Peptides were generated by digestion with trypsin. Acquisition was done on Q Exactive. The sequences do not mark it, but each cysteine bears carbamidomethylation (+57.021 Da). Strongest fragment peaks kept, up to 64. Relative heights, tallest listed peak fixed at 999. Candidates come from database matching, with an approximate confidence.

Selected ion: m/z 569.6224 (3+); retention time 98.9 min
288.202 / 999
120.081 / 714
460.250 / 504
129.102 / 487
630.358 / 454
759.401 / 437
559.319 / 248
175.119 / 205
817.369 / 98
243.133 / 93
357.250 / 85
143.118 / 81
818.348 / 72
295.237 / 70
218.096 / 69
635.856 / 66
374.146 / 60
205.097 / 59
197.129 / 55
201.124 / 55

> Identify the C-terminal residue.
R = arginine.

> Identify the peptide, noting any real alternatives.
NMQNFSLLEAVGDLR
ID confidence: very strong

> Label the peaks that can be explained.
imm. F at 120.08, y1 at 175.12, int SL at 201.12, a2 at 218.10, int LE at 243.13, y2 at 288.20, b3 at 374.15, y4 at 460.25, y5 at 559.32, y6 at 630.36, y7 at 759.40, b7-18 at 817.37, b7-17 at 818.35

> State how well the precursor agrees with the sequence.
We calculate m/z 569.6225, so the error is -0.2 ppm.

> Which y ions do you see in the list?
y1, y2, y4, y5, y6 and y7.